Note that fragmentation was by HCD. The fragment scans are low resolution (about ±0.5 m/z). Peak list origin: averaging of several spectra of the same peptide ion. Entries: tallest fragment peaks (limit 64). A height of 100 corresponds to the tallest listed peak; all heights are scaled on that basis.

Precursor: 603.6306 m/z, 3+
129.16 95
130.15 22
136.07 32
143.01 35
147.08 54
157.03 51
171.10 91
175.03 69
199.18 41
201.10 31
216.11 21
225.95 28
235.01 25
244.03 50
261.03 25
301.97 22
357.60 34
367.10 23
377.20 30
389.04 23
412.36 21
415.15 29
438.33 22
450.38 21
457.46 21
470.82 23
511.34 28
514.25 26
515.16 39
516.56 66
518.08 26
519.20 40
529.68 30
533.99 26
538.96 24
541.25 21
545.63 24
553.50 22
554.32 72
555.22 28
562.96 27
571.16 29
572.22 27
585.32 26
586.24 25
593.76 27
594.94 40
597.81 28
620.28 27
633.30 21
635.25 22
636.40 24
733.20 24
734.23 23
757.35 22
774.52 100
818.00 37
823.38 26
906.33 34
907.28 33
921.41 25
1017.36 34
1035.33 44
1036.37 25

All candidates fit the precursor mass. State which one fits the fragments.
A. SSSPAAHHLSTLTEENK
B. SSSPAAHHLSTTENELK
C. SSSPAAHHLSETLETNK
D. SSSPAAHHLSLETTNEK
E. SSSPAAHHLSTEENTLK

Best fit: A
Matches (b and y ions) = 14 for A, 12 for B, 8 for C, 7 for D and 11 for E.

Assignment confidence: 99%
Fragment matches: y14 2+ 774.52 | y1-H2O 129.16 | b2 175.03 | y1 147.08 | b2-H2O 157.03 | b3-H2O or y2-NH3 244.03 | y4 519.20 | y15 2+ 818.00 | prec-H2O 3+ 597.81 | y5 620.28 | y9 2+ 518.08 | y2 261.03 | y8 921.41 | b11 2+ 538.96 | y6 733.20 | b8-H2O 757.35